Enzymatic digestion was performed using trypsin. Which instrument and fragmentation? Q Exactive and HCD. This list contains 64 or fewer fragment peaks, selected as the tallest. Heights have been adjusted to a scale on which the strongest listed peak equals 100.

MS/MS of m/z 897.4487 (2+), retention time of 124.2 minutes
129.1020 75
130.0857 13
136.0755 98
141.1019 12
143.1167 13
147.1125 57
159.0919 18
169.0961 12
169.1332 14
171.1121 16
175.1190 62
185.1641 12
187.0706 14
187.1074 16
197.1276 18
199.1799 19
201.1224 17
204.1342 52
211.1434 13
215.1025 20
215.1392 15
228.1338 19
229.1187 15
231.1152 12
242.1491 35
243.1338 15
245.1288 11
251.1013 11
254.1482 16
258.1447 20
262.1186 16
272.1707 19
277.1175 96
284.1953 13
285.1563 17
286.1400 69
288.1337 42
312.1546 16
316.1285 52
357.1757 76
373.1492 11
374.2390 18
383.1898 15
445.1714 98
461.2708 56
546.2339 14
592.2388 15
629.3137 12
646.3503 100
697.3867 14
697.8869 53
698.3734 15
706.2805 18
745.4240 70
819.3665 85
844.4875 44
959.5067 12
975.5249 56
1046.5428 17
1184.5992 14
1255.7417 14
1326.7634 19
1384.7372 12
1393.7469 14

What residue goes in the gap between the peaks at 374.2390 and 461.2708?
gap=87.0318; residue=serine (S); residue mass=87.0320

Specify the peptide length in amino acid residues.
Its length is 17 residues.

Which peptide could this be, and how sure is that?
(pyro)-QGFEFNIMVVGQSGLGK (0.99)

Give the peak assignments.
y1: 147.11
y2: 204.13
y4: 374.24
y5: 461.27
y7: 646.35
y8: 745.42
y9: 844.49
y10: 975.52
b3: 316.13
b4: 445.17
b5: 592.24
b6: 706.28
b7: 819.37
y1-H2O: 129.10
y1-NH3: 130.09
y2-NH3: 187.11
a3: 288.13
int GL-CO: 143.12
int GL: 171.11
int NI: 228.13
int MV: 231.12
int SGL: 258.14
int FN: 262.12
int FE: 277.12
int VGQ: 285.16

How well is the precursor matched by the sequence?
The expected m/z is 897.4482, making the error +0.6 ppm.

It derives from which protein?
Septin-9 (SEPTIN9, Q9UHD8), residues 295 to 311.

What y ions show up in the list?
y1, y2, y4, y5, y7, y8, y9 and y10.